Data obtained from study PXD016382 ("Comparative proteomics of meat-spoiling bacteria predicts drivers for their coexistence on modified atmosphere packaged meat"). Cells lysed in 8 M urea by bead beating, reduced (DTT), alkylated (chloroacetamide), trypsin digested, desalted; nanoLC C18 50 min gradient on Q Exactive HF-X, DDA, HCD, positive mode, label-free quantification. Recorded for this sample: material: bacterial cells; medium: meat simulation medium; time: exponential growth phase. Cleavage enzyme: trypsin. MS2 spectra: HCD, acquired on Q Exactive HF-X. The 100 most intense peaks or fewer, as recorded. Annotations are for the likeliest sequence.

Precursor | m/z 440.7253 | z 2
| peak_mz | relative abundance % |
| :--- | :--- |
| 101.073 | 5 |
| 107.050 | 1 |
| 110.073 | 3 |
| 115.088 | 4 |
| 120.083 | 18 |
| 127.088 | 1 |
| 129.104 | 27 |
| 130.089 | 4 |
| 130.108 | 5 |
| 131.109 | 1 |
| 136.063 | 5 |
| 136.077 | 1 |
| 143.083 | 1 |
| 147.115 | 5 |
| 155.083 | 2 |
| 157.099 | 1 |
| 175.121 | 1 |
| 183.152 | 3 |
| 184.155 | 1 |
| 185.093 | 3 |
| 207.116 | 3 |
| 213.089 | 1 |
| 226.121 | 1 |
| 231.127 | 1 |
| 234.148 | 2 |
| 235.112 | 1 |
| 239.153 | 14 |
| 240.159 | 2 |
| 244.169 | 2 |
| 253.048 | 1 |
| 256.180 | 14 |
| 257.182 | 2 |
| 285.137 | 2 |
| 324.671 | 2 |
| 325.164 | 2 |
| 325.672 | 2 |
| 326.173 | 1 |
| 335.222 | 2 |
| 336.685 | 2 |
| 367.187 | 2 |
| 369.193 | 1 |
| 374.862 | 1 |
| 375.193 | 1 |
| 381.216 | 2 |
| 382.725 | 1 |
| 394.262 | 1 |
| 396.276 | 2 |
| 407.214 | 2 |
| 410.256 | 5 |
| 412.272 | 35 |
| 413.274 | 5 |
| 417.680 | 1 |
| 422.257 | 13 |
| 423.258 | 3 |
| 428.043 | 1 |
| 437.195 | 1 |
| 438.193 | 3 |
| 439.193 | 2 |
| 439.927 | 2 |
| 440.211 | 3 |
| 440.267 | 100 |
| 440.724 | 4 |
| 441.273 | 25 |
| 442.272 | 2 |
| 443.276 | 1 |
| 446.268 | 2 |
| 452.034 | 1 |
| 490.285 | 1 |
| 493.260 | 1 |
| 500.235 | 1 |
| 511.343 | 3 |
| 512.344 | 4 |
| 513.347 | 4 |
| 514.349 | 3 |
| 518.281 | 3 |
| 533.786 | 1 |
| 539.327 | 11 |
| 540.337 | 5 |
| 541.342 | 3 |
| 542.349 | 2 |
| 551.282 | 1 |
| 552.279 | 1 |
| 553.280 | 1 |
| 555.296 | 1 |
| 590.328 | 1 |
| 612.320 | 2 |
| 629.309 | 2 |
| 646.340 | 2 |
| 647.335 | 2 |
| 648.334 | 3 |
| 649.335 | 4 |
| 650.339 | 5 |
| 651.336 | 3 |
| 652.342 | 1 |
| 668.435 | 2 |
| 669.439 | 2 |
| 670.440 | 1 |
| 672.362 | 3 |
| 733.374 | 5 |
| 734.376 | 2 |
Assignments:
  147.12 y1
  234.15 y2
  381.22 y3
  518.28 y4
  646.34 y5
  733.37 y6
  367.19 y6++
  235.11 b2
  500.24 b4
  129.10 y1-H2O
  130.09 y1-NH3
  629.31 y5-NH3
  207.12 a2
  440.72 prec++
  101.07 Imm-Q
  110.07 Imm-H
  120.08 Imm-F
  130.11 y1-H2O isotope
  131.11 y1-H2O 2nd isotope
  734.38 y6 isotope
Likeliest peptide: FSQHFSK
Estimated confidence: very high
Monoisotopic mass: 879.4239 Da
Precursor mass error: +13.8 ppm
Backbone bonds with an ion: 6 of 6
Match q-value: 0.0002
Protein: Methyltransferase domain-containing protein (RAK27_15500, A0AAW9JT87)
Location: 221-227
Measured neutral mass: 879.436 Da